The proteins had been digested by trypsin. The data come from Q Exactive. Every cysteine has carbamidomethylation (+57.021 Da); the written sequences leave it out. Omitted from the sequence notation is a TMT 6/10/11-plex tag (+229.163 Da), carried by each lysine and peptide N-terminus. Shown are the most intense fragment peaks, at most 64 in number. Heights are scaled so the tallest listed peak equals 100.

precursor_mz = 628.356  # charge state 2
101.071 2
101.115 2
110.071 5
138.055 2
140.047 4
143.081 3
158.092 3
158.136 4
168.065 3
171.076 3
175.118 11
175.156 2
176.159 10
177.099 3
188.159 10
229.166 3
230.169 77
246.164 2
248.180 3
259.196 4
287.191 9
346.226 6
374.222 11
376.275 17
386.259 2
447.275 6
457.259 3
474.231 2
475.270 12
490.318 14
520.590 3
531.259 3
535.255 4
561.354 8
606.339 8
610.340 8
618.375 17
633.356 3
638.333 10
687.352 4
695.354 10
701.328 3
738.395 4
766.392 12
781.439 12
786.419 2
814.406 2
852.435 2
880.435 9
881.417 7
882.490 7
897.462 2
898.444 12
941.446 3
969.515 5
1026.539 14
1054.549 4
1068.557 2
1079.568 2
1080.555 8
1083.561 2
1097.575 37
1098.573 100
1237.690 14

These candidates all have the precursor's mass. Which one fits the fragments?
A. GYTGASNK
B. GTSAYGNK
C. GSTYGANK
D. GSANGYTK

Candidate C. Matched b and y ion counts: 6 for A, 8 for B, 14 for C and 6 for D.

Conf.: 99%
Ions assigned: y1 at 376.275, y2 at 490.318, y3 at 561.354, y4 at 618.375, y5 at 781.439, y6 at 882.490, y7 at 969.515, b1 at 287.191, b2 at 374.222, b3 at 475.270, b4 at 638.333, b5 at 695.354, b6 at 766.392, b7 at 880.435, b3-H2O at 457.259, a1 at 259.196, a2 at 346.226, a3 at 447.275, a4 at 610.340, a6 at 738.395, a7 at 852.435, whole tag at 230.169